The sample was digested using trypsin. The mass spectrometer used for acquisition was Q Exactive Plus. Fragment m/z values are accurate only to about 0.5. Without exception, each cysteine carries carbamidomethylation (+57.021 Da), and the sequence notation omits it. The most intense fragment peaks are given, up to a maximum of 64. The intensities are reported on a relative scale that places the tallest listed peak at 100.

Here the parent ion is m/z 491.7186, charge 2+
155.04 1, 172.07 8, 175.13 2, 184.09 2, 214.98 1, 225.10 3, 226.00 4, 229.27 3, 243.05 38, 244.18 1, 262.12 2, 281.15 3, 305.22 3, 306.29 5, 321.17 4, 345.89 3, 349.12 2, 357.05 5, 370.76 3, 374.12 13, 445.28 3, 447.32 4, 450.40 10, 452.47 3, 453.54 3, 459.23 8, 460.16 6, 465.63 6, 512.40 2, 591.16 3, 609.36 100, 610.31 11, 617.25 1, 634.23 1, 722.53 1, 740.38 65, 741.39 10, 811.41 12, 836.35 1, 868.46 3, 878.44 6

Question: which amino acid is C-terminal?
K, lysine.

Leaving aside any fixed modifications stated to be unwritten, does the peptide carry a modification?
No, there is none to report.

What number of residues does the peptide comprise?
9 residues in total.

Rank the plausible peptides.
NGAMPYSDK 0.99

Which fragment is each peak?
609.36 -> y(5) | 740.38 -> y(6) | 243.05 -> b(3) | 374.12 -> b(4) | 811.41 -> y(7) | 610.31 -> y(5) M+1 | 741.39 -> y(6) M+1 | 172.07 -> b(2) | 226.00 -> b(3)-NH3 | 868.46 -> y(8) | 370.76 -> y(6)^2 | 305.22 -> y(5)^2 | 225.10 -> b(3)-H2O | 262.12 -> y(2) | 512.40 -> y(4) | 349.12 -> y(3) | 617.25 -> b(6)-NH3 | 155.04 -> b(2)-NH3 | 836.35 -> b(8) | 634.23 -> b(6)